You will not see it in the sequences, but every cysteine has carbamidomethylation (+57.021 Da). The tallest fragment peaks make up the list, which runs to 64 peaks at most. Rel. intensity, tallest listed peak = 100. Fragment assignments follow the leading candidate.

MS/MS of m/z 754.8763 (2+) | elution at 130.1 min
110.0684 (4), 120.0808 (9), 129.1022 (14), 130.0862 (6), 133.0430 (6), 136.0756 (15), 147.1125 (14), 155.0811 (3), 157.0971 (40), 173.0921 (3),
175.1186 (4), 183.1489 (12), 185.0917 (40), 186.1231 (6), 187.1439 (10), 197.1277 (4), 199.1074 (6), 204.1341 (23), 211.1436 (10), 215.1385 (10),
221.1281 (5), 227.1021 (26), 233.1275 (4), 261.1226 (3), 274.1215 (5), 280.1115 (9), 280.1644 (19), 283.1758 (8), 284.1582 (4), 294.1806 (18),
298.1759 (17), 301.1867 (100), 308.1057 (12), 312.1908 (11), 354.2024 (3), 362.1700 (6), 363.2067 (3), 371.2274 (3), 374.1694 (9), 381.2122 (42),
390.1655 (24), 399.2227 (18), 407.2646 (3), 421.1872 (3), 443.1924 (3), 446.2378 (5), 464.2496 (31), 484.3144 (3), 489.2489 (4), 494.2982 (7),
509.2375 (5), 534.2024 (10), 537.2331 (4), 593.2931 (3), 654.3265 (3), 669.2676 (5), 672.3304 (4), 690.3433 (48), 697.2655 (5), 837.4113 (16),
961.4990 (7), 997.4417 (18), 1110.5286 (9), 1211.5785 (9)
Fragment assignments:
mz,ion
301.1867,y3
690.3433,y6
381.2122,b4-H2O
157.0971,a2
185.0917,b2
464.2496,y4
227.1021,internal PE
390.1655,internal PEY
204.1341,y2
280.1644,b3-H2O
997.4417,y8
399.2227,b4
294.1806,internal PLT-H2O
298.1759,b3
837.4113,y7
136.0756,imm(Y)
147.1125,y1
129.1022,y1-H2O
183.1489,internal PL-CO
308.1057,internal CF
312.1908,internal PLT
534.2024,internal CFPE
187.1439,internal LT-CO
215.1385,internal LT
211.1436,internal PL
374.1694,internal FPE
1211.5785,y10
1110.5286,y9
120.0808,imm(F)
280.1115,internal CF-CO
283.1758,y3-H2O
494.2982,b5-H2O
130.0862,y1-NH3
199.1074,internal PE-CO
186.1231,y2-H2O
133.0430,imm(C(cam))
274.1215,internal IC
446.2378,y4-H2O
537.2331,internal FPEY
197.1277,internal LT-H2O
672.3304,b6
284.1582,y3-NH3
233.1275,internal YP-CO
155.0811,internal PG
371.2274,a4
593.2931,y5
654.3265,b6-H2O
421.1872,internal ICF
261.1226,internal YP
Rank 1: SPLTICFPEYPGK
Chance of being right: 99%
Molecular formula: C70H105N15O20S; Calculated mass: 1507.7381 Da; Mass error: -0.0 ppm; Matched intensity: 92%; Cleavages seen: 11 of 12; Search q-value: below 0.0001; Neutral mass: 1507.738 Da; Order not shown by the fragments: S1-P2

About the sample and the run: Derived from Schistosoma mansoni. Conditions of this sample: material: male posterior third (back end); time: adult, 45 days after mouse infection; sex: male. Digestion protease: trypsin.